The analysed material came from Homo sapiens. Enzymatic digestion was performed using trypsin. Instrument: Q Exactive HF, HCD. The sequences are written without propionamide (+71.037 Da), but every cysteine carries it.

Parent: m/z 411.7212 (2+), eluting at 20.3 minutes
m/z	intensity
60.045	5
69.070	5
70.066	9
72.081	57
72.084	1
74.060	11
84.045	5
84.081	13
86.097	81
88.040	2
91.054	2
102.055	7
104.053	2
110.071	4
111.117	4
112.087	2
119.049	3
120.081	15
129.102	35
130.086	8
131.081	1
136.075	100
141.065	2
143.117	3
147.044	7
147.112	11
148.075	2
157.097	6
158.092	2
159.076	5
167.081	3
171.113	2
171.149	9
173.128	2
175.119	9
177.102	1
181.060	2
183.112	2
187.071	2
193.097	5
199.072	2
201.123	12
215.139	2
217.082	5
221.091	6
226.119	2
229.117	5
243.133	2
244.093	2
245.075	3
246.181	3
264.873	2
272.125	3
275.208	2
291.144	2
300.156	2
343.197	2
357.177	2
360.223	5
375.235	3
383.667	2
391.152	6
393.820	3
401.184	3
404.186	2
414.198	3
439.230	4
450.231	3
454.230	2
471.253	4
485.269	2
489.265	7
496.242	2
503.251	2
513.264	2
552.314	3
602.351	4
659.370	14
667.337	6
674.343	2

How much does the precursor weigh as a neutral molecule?
(m/z − 1.00728) × 2 = 821.428 Da.

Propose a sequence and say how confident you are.
YGIENVK
Reliability: 99%
Competing matches: none close

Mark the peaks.
72.08 = imm(V); 84.05 = imm(E-H2O); 84.08 = imm(K-NH3); 86.10 = imm(L/I); 102.06 = imm(E); 129.10 = y1-H2O+; 130.09 = y1-NH3+; 136.08 = imm(Y); 143.12 = int. GI-CO; 147.11 = y1+; 171.11 = int. GI; 193.10 = a2+; 215.14 = int. IE-CO; 221.09 = b2+; 243.13 = int. IE; 244.09 = int. EN; 246.18 = y2+; 300.16 = int. GIE; 343.20 = y3-NH3+; 357.18 = int. IEN; 360.22 = y3+; 414.20 = int. GIEN; 471.25 = y4-H2O+; 489.27 = y4+; 602.35 = y5+; 659.37 = y6+

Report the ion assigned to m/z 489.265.
Peak at m/z 489.265, assigned y4+: the last 4 residues (ENVK), charge 1+.